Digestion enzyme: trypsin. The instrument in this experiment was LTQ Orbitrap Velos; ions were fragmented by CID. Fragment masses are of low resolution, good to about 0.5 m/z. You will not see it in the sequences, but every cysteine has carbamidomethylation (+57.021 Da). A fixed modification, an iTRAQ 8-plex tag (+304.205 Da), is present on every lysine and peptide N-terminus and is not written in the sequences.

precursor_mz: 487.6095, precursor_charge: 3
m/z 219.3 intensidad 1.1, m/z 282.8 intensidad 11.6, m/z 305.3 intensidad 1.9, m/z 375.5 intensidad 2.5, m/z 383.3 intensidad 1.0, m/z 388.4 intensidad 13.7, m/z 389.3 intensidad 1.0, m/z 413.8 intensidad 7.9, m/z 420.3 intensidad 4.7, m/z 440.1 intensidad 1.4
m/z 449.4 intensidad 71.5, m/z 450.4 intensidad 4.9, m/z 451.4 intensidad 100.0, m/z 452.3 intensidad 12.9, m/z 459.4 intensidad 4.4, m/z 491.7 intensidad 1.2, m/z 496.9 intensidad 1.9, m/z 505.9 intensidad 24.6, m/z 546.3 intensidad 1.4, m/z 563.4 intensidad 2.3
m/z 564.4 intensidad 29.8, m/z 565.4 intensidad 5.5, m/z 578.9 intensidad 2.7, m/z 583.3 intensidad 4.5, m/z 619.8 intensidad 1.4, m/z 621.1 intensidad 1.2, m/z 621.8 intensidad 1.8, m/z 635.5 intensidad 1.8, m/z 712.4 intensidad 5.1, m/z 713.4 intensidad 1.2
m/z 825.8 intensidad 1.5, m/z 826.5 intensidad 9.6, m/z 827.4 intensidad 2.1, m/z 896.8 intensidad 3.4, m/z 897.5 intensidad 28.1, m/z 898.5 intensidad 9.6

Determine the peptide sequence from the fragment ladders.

Precursor (3+) at m/z 487.6095: neutral mass 1459.807 Da.

Reading from the N-terminal end, the b series starts at a proton (1.007):
b1 420.3: +419.3 = D with the terminal +304.21
b2 583.3: +163.0 = Y
b3 712.4: +129.1 = E
b4 826.5: +114.1 = N
b5 897.5: +71.0 = A
Gap between the last b ion and the whole peptide (MH+, less water): 545.3 = tentatively K(+304.21) + L/I, order unknown

So far the sequence reads DYENA[545.3 Da], with masses in place of the unread parts.

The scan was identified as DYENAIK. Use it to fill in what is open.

- IK[+304.2054]: calculated 545.384, observed 545.3
Whole peptide: calculated 1459.813 Da, measured 1459.807.

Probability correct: 99%
Explained peaks: 282.8: y_2++, 375.5: y_4++, 413.8: b_4++, 420.3: b_1, 449.4: b_5++, 451.4: y_1, 452.3: y_1 isotope, 505.9: b_6++, 564.4: y_2, 583.3: b_2, 712.4: b_3, 713.4: b_3 isotope, 826.5: b_4, 827.4: b_4 isotope, 897.5: b_5, 898.5: b_5 isotope